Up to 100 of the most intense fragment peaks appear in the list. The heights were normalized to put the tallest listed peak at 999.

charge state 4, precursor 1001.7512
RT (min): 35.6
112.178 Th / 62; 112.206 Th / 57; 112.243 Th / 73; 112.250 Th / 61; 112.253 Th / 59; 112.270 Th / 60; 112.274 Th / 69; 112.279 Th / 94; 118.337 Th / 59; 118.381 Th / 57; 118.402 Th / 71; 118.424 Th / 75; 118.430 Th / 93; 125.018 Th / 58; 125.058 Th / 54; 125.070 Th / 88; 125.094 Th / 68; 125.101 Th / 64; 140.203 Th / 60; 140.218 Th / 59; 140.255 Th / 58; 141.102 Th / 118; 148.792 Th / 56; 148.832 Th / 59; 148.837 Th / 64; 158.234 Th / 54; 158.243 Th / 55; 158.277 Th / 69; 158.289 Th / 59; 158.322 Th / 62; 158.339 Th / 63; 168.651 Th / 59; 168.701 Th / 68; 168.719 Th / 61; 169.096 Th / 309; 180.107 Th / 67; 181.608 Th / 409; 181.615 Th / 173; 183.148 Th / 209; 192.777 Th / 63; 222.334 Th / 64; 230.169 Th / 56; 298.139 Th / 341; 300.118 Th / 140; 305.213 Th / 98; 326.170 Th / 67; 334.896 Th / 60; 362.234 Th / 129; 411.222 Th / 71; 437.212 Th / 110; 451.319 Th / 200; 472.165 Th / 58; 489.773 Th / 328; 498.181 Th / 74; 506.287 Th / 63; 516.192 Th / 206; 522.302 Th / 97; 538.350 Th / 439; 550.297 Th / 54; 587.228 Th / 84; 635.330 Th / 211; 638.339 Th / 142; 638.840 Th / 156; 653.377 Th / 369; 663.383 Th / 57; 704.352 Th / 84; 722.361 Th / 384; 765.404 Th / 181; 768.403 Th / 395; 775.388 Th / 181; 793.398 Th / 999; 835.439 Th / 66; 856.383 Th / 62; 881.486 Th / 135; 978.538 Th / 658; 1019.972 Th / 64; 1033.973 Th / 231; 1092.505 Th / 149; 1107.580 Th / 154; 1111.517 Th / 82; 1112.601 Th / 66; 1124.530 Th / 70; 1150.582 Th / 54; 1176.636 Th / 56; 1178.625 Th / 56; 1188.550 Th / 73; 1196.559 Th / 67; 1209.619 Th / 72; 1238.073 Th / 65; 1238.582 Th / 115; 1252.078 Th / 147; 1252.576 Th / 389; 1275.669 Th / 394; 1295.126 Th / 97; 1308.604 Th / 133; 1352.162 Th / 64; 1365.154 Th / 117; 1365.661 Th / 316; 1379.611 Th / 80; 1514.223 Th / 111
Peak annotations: 451.32 is y1 +K(+304.21) | 538.35 is y2 +S | 653.38 is y3 +D | 768.40 is y4 +D | 881.49 is y5 +L | 978.54 is y6 +P | 489.77 is y6++ | 1107.58 is y7 +E | 1178.63 is y8 +A | 1275.67 is y9 +P | 638.34 is y9++ | 362.23 is b1 +(+304.21)-G | 506.29 is b3 +SG | 635.33 is b4 +E | 722.36 is b5 +S | 793.40 is b6 +A | 1092.51 is b9 +PSD | 1379.61 is b12 +TDA | 1033.97 is b18++ | 1252.08 is b23++ | 1365.15 is b25++ +IL | 704.35 is b5-H2O | 775.39 is b6-H2O | 765.40 is a6 | 141.10 is int(AP-CO) | 169.10 is int(AP) | 298.14 is int(PAE) | 300.12 is int(PSD) | 326.17 is int(PLD) | 411.22 is int(LPAE) | 437.21 is int(PGPGQ) | 516.19 is int(PSDTD) | 550.30 is int(PGPGQI) | 587.23 is int(PSDTDA) | 305.21 is cleaved tag | 638.84 is y9++ iso1 | 1252.58 is b23++ iso1 | 1365.66 is b25++ iso1
Best hit: (+304.21)-GSGESAPSDTDASSEVERPGPGQILPAEPLDDSK(+304.21)
Confidence: 0.99
Chemical formula: C156[13C]14H273N41[15N]4O65 | Monoisotopic mass: 4002.9791 Da | Mass error: -0.9 ppm | Matched intensity: 64% | Cleavages seen: 18 of 33 | Protein: Tectonin beta-propeller repeat-containing protein 1 (TECPR1, Q7Z6L1) | Residues: 405-438 | Species: Homo sapiens | Measured neutral mass: 4002.976 Da | Residues the ladder does not order: S2-G3, P7-D9, T10-A12, S13-R18, P19-Q23

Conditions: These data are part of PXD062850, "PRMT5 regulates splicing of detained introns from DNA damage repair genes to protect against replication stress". The specimen is from Homo sapiens. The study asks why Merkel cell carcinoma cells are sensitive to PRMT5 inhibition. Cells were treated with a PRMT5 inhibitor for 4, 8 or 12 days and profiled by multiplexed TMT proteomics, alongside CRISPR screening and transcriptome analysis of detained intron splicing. Recorded for this sample: material: Merkel cell carcinoma cells. For digestion, trypsin was used. Acquired on Orbitrap Eclipse with HCD.